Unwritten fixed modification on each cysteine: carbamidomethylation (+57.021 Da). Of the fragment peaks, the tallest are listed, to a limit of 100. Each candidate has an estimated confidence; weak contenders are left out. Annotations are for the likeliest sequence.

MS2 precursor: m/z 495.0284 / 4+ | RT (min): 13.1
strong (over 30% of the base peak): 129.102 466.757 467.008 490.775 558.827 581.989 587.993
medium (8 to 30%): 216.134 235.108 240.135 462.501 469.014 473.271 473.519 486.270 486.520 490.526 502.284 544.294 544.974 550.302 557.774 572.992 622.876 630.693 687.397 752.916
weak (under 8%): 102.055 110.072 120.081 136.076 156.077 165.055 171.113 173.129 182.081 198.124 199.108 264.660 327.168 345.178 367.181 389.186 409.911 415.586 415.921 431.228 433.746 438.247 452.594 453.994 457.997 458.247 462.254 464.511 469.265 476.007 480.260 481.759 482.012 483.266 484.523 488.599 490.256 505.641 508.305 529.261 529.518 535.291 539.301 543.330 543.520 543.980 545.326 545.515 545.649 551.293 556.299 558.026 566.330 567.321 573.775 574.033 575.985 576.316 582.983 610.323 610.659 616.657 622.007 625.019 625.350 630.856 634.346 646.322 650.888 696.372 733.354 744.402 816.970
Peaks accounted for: 508.305 (y8++); 558.827 (y9++); 622.876 (y10++); 415.586 (y10+++); 687.397 (y11++); 752.916 (y12++); 502.284 (y12+++); 816.970 (y13++); 544.974 (y13+++); 587.993 (y14+++); 630.693 (y15+++); 216.134 (b2); 345.178 (b3); 473.271 (b4); 733.354 (b6); 367.181 (b6++); 431.228 (b7++); 744.402 (y12-NH3++); 198.124 (b2-H2O); 199.108 (b2-NH3); 327.168 (b3-H2O); 490.526 (parent-H2O++++); 490.775 (parent-NH3++++); 389.186 (int(EKM)); 102.055 (imm. E); 415.921 (y10+++ isotope)
Proposed peptide: SKEKMEKTKVRTRENL
Match probability: 0.99
Modifications: none; Formula: C82H149N27O27S; Precursor error: +0.4 ppm; Explained intensity: 35%; Bond coverage: 8 of 15; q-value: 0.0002; Residues the ladder does not order: K9-L16

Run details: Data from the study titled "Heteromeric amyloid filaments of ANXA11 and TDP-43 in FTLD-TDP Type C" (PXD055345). This one is from Homo sapiens. Conditions of this sample: material: prefrontal cortex, sarkosyl-insoluble filament extract; clinical group: FTLD-TDP type C; extract: sarkosyl-insoluble, chymotrypsin digest; fraction: 2. The enzyme used for digestion was chymotrypsin. Peptides were fragmented with HCD and the spectra were recorded on Q Exactive Plus.